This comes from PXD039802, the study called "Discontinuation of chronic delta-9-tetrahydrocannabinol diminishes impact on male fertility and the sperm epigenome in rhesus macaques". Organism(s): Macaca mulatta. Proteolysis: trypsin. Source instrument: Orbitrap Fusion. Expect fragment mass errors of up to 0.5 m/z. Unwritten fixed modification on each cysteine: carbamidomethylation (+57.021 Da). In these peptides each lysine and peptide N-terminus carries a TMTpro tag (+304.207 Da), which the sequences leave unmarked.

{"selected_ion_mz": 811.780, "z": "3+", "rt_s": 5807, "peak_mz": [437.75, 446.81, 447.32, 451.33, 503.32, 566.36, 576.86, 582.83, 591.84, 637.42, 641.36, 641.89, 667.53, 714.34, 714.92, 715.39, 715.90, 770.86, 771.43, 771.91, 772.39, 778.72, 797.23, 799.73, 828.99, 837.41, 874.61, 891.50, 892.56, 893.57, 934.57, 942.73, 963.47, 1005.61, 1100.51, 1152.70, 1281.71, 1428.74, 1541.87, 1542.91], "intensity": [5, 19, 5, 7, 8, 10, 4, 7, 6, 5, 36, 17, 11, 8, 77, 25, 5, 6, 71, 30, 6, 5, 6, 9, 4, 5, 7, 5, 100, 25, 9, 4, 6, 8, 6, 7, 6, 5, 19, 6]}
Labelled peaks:
mz,ion
446.81,y5++
451.33,y1
503.32,y6++
566.36,y2
576.86,y7++
582.83,b8-H2O++
591.84,b8++
637.42,b3
641.36,b9++
667.53,y3
714.92,b10++
771.43,b11++
874.61,y5-H2O
892.56,y5
893.57,y5 isotope
934.57,b14++
1005.61,y6
1152.70,y7
1281.71,b9
1428.74,b10
1541.87,b11
1542.91,b11 isotope
Rank 1: QGFTEDSIVFLPQTDK
Posterior probability: 0.90
Chemical formula: C98[13C]14H175N21[15N]4O34 | Monoisotopic mass: 2432.3084 Da | Explained intensity: 74% | Cleavages seen: 8 of 15